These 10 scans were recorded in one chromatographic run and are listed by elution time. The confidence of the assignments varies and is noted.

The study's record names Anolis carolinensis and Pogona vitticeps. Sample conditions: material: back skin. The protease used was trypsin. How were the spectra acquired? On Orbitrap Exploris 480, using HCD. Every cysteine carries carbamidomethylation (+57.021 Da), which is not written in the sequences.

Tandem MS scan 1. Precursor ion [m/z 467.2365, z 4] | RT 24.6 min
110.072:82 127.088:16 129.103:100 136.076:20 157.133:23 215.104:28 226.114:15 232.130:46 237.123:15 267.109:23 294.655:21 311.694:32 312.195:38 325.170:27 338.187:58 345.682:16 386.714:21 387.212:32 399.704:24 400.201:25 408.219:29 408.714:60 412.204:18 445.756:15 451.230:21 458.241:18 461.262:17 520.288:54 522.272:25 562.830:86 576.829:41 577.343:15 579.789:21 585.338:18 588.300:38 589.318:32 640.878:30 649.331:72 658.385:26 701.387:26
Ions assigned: 338.187 y2, 649.331 y5, 325.170 y5²⁺, 522.272 y9²⁺, 579.789 y10²⁺, 267.109 b2, 451.230 b4, 412.204 b7²⁺, 345.682 b6-H2O²⁺, 110.072 imm(H), 136.076 imm(Y)
Candidates, best first: {"HEALKEN[Deamidated]GVTHPVDYR": 0.40}

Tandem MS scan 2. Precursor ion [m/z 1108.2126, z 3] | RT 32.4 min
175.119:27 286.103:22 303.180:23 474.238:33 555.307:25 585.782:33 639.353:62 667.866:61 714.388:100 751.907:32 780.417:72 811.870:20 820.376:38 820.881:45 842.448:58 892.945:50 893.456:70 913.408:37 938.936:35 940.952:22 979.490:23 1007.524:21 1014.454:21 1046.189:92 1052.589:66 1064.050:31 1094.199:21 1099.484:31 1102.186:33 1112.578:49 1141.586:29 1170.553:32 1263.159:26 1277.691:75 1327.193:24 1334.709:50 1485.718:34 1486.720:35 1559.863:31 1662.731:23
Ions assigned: 175.119 y1, 303.180 y3, 714.388 y7, 842.448 y9, 1052.589 y11, 555.307 y12²⁺, 1277.691 y14, 639.353 y14²⁺, 1334.709 y15, 667.866 y15²⁺, 751.907 y17²⁺, 780.417 y18²⁺, 1007.524 y24²⁺, 1064.050 y25²⁺, 1112.578 y26²⁺, 1046.189 y37³⁺, 1662.731 b20, 1014.454 b25-H2O²⁺, 286.103 internal P[Oxidation]GD
Candidates, best first: {"GEP[Oxidation]GDAGAKGDAGPP[Oxidation]GPAGATGPAGPAGPIGAP[Oxidation]GP[Oxidation]KGAR": 0.30}

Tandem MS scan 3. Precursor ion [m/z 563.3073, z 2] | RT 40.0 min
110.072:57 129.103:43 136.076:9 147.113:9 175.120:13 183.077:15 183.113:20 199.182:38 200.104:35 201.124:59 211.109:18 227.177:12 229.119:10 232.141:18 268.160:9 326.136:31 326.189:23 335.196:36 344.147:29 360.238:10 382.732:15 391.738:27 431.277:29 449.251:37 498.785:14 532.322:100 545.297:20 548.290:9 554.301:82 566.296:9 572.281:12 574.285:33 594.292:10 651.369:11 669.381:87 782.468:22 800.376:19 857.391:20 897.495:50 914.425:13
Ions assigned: 175.120 y1, 232.141 y2, 360.238 y3, 431.277 y4, 532.322 y5, 669.381 y6, 335.196 y6²⁺, 782.468 y7, 391.738 y7²⁺, 897.495 y8, 449.251 y8²⁺, 498.785 y9²⁺, 229.119 b2, 344.147 b3, 594.292 b5, 651.369 y6-H2O, 326.189 y6-H2O²⁺, 382.732 y7-H2O²⁺, 211.109 b2-H2O, 326.136 b3-H2O, 201.124 a2, 566.296 a5, 554.301 precursor-H2O²⁺, 110.072 imm(H)
Candidates, best first: {"EVDLHTAKGR": 0.99}
Mods: none | Elemental formula: C47H80N16O16 | Mass error: +5.5 ppm | Intensity explained: 72% | Cleavages seen: 9 of 9 | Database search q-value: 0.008 | Stretches of unproven order: none

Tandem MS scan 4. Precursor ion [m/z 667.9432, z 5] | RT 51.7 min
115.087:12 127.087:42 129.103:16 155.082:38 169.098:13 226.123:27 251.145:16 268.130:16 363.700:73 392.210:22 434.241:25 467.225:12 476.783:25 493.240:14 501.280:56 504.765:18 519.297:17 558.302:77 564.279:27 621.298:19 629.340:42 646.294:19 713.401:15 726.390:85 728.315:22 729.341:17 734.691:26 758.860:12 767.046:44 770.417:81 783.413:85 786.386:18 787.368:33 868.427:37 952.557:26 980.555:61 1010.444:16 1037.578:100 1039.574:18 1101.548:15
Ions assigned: 501.280 y5, 251.145 y5²⁺, 558.302 y6, 629.340 y7, 726.390 y8, 363.700 y8²⁺, 783.413 y9, 392.210 y9²⁺, 504.765 y11²⁺, 868.427 y19²⁺, 1101.548 y25²⁺, 734.691 y25³⁺, 767.046 y26³⁺, 713.401 b7, 770.417 b8, 434.241 b9²⁺, 980.555 b10, 1037.578 b11, 519.297 b11²⁺, 268.130 b3-H2O, 952.557 a10, 127.087 internal GP-CO, 155.082 internal GP, 169.098 internal PA, 467.225 internal P[Oxidation]GPAGA, 493.240 internal PP[Oxidation]GPAG
Candidates, best first: {"DGLRGLTGPIGPP[Oxidation]GPAGAP[Oxidation]GDKGEAGPQGPAGPTGAR": 0.30}

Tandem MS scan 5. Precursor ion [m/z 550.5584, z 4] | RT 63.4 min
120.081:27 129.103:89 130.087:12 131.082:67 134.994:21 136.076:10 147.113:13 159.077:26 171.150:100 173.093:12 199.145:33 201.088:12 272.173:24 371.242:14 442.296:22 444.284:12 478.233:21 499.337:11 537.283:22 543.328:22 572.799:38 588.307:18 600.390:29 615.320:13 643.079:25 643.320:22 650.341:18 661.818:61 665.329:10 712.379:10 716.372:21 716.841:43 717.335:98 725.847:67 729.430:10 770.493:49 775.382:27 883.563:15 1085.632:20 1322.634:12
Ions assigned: 588.307 y5, 716.372 y6, 537.283 b9²⁺, 572.799 b10²⁺, 712.379 y13-NH3²⁺, 643.320 b5-NH3
Candidates, best first: {"IHK[Carbamyl]HTVENAAIILQIDNAR": 0.25, "[Carbamyl]-IHKHTVENAAIILQIDNAR": 0.10}
Positional isomers that this scan does not fully resolve.

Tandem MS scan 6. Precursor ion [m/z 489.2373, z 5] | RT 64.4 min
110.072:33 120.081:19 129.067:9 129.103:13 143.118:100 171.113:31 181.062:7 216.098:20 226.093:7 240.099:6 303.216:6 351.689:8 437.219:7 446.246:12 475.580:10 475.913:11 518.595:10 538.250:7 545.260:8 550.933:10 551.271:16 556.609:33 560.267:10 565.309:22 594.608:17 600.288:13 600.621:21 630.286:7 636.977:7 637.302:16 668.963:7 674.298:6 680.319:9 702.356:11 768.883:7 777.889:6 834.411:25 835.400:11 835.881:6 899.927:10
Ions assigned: 303.216 y2, 565.309 y4, 351.689 y5²⁺, 475.580 y11³⁺, 518.595 y12³⁺, 834.411 y13²⁺, 556.609 y13³⁺, 899.927 y14²⁺, 600.288 y14³⁺, 171.113 b2, 129.103 y1-H2O, 768.883 y12-NH3²⁺, 143.118 a2, 216.098 internal SQ, 110.072 imm(H), 120.081 imm(F), 475.913 y11³⁺ M+1, 600.621 y14³⁺ M+1
Candidates, best first: {"GISQEQMNEFRASFNHFDRK with an M+1 precursor": 0.90}
Mods: none | Elemental formula: C105H157N33O33S | Intensity explained: 66% | Cleavages seen: 8 of 19 | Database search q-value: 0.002 | Stretches of unproven order: G1-I2, S3-Q6, F10-N15, F17-D18, R19-K20

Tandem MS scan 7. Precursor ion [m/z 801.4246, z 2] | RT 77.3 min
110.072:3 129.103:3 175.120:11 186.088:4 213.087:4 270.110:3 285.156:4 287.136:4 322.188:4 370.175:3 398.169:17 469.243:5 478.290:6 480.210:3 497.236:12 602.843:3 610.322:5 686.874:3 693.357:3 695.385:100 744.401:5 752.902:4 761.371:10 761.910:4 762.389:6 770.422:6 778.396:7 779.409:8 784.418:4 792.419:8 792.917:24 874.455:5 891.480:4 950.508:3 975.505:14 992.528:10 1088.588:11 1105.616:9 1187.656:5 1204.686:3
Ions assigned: 175.120 y1, 322.188 y2, 478.290 y3, 778.396 y6, 891.480 y7, 992.528 y8, 1105.616 y9, 1204.686 y10, 602.843 y10²⁺, 695.385 y12²⁺, 752.902 y13²⁺, 213.087 b2, 270.110 b3, 398.169 b4, 497.236 b5, 610.322 b6, 761.371 y6-NH3, 874.455 y7-NH3, 975.505 y8-NH3, 1088.588 y9-NH3, 1187.656 y10-NH3, 686.874 y12-NH3²⁺, 480.210 b5-NH3, 693.357 b7-H2O, 370.175 a4, 469.243 a5, 792.419 precursor-H2O²⁺, 792.917 precursor-NH3²⁺, 186.088 internal GQ, 285.156 internal GQV
Candidates, best first: {"PDGQVITIGNERFR": 0.99}
Mods: none | Elemental formula: C69H112N22O22 | Mass error: +1.6 ppm | Intensity explained: 88% | Cleavages seen: 11 of 13 | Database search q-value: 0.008 | Stretches of unproven order: G9-E11

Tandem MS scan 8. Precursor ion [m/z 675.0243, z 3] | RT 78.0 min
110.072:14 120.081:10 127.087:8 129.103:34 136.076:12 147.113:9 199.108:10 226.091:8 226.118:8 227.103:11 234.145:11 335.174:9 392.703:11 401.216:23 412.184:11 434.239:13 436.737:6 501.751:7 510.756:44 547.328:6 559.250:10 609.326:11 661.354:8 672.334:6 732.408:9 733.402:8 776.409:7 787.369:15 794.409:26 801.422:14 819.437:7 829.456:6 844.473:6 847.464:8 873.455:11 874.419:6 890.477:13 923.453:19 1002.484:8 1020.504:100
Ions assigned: 147.113 y1, 234.145 y2, 609.326 y5, 794.409 y7, 923.453 y8, 1020.504 y9, 510.756 y9²⁺, 335.174 b2, 434.239 b3, 547.328 b4, 732.408 b6, 819.437 b7, 890.477 b8, 129.103 y1-H2O, 776.409 y7-H2O, 1002.484 y9-H2O, 501.751 y9-H2O²⁺, 801.422 b7-H2O, 401.216 b7-H2O²⁺, 873.455 b8-NH3, 436.737 b8-H2O²⁺, 199.108 internal PE-CO, 227.103 internal PE, 412.184 internal PEGQ, 559.250 internal PEGQF, 672.334 internal PEGQFI, 120.081 imm(F), 136.076 imm(Y)
Candidates, best first: {"[Carbamyl]-YKVLNASAIPEGQFIDSK": 0.65, "YK[Carbamyl]VLNASAIPEGQFIDSK": 0.25}
Positional isomers that this scan does not fully resolve.

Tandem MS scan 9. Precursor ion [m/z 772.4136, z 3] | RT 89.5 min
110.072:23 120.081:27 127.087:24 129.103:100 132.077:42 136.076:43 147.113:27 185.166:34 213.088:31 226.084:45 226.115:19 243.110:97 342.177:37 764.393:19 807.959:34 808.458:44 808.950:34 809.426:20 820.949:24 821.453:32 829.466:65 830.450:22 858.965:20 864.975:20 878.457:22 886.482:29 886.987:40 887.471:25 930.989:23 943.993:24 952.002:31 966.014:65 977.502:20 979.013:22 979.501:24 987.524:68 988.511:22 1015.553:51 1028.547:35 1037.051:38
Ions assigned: 829.466 y14²⁺, 886.482 y15²⁺, 952.002 y16²⁺, 987.524 y17²⁺, 1037.051 y18²⁺, 243.110 b2, 342.177 b3, 820.949 y14-NH3²⁺, 979.013 y17-NH3²⁺, 1028.547 y18-NH3²⁺, 226.084 b2-NH3, 977.502 b17-NH3²⁺, 120.081 imm(F), 821.453 y14-NH3²⁺ M+1, 886.987 y15²⁺ M+1
Candidates, best first: {"NQVAMNPNNTIFDAK[Carbamyl]RLIGR": 0.25}

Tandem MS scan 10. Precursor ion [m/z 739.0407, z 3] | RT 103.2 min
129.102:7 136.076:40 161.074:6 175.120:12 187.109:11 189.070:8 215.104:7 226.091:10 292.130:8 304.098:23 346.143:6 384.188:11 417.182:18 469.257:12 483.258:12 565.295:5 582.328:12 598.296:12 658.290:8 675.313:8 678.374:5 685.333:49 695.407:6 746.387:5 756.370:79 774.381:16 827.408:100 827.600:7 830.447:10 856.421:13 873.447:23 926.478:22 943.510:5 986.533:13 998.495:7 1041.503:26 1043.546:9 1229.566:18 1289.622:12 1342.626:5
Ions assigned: 175.120 y1, 469.257 y3, 598.296 y4, 685.333 y5, 756.370 y6, 827.408 y7, 926.478 y8, 1041.503 y9, 1229.566 y11, 292.130 b3, 675.313 b6, 774.381 b7, 873.447 b8, 986.533 b9, 1043.546 b10, 1289.622 b12, 658.290 b6-NH3, 856.421 b8-NH3, 746.387 a7, 161.074 internal GM-CO, 187.109 internal DV-CO, 189.070 internal GM, 215.104 internal DV, 304.098 internal GMD, 346.143 internal MDV, 384.188 internal PDK[Carbamyl], 417.182 internal IGMD, 483.258 internal PDK[Carbamyl]V, 582.328 internal PDK[Carbamyl]VV, 695.407 internal PDK[Carbamyl]VVI, 136.076 imm(Y)
Candidates, best first: {"AGYPDK[Carbamyl]VVIGMDVAASEFFR": 0.85}
Mods: carbamylation on K6 | Elemental formula: C100H151N25O30S | Mass error: +10.1 ppm | Intensity explained: 91% | Cleavages seen: 14 of 19 | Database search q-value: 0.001 | Stretches of unproven order: A1-Y3, P4-K6